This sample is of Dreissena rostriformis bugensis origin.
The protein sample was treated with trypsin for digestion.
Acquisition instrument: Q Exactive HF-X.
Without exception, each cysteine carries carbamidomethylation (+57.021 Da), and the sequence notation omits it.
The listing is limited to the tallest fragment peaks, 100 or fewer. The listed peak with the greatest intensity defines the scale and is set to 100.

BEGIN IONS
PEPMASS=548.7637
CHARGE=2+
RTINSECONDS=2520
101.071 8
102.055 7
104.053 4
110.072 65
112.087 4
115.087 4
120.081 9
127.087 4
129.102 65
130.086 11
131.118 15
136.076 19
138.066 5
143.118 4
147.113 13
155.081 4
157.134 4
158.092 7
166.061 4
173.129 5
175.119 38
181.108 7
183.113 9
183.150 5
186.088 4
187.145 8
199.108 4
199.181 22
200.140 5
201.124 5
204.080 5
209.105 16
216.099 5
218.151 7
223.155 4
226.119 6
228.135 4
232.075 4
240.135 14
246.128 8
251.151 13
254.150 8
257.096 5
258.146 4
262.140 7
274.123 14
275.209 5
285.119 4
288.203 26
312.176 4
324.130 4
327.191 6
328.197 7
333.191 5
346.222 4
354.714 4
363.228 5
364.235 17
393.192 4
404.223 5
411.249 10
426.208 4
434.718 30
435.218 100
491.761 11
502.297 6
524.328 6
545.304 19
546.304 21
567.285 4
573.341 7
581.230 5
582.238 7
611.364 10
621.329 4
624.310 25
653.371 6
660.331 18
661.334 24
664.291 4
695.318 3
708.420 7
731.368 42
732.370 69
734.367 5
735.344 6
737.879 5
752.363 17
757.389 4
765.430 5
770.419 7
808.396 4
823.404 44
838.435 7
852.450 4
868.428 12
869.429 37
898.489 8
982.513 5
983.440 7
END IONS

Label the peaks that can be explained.
101.07 (immonium Q) | 112.09 (immonium R-17) | 136.08 (immonium Y) | 158.09 (y1-17) | 175.12 (y1) | 246.13 (a2) | 274.12 (b2) | 404.22 (y4) | 567.29 (y5) | 624.31 (y6) | 734.37 (y7-18) | 735.34 (y7-17) | 752.36 (y7) | 823.40 (y8) | 983.44 (y9)

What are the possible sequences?
1) LCAQGYTGAR 0.99

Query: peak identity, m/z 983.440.
m/z 983.440 is identified as y9, representing the last 9 residues (CAQGYTGAR), charge 1+.

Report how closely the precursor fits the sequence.
The deviation from the calculated m/z of 548.7638 is -0.3 ppm.